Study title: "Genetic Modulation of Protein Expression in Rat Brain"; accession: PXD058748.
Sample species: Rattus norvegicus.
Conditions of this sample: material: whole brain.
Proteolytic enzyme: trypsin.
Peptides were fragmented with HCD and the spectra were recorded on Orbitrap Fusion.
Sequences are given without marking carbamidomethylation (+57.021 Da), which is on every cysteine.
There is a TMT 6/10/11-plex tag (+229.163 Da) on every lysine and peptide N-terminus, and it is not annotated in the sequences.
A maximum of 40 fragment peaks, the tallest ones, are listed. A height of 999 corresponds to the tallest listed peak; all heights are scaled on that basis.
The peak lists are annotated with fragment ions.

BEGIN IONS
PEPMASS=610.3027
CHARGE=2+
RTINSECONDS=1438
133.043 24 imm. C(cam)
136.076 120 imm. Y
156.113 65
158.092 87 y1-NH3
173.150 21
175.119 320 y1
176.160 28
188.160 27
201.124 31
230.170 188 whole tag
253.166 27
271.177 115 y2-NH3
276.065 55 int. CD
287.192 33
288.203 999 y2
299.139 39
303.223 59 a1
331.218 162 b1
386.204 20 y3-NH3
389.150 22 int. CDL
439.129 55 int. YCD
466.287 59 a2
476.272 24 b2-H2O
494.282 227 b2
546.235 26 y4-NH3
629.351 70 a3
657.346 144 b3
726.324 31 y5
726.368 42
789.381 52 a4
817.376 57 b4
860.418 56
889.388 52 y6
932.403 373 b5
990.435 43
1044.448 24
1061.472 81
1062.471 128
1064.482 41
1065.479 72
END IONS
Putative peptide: TYYCDLR (prob. 0.99)
Calculated mass: 1218.5906 Da
Explained intensity: 82%
Protein: Mitochondrial carrier 2 (Mtch2, A0A8I6AK45)
Protein positions: 412-418
Organism: Rattus norvegicus